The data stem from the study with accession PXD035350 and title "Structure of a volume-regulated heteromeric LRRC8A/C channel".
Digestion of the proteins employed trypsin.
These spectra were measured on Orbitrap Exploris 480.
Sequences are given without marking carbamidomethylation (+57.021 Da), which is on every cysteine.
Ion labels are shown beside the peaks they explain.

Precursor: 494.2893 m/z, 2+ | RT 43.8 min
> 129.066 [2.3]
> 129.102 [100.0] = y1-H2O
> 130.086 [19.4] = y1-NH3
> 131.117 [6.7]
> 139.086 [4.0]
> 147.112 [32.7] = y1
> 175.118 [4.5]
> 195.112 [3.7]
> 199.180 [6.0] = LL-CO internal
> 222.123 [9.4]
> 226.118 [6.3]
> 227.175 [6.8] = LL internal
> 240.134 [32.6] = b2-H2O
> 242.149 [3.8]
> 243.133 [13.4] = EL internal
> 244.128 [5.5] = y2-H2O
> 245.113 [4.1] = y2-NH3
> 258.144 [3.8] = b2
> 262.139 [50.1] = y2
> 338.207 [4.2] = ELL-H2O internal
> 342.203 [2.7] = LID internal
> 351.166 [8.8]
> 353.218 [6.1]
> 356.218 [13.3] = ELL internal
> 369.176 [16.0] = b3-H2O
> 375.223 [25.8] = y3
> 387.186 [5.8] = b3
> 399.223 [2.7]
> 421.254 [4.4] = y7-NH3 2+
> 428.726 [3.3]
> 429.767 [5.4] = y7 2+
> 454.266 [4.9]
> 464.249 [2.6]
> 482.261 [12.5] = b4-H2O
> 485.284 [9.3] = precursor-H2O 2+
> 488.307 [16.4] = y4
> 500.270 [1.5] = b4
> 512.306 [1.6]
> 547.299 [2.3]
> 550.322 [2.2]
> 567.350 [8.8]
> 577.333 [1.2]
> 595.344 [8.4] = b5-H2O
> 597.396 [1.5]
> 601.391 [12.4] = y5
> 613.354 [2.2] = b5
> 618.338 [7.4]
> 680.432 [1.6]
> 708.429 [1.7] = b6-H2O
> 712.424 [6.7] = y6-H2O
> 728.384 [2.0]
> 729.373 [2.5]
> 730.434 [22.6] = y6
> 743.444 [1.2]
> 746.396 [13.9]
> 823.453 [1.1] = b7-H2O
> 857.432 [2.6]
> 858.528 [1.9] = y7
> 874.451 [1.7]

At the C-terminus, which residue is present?
Lysine (K).

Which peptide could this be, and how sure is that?
EKELLIDK (confidence 90%)

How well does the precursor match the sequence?
Calculation gives m/z 494.2897, hence an error of -0.8 ppm.

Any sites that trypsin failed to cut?
1; cleavage was missed after K2.

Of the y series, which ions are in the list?
y1, y2, y3, y4, y5, y6 and y7.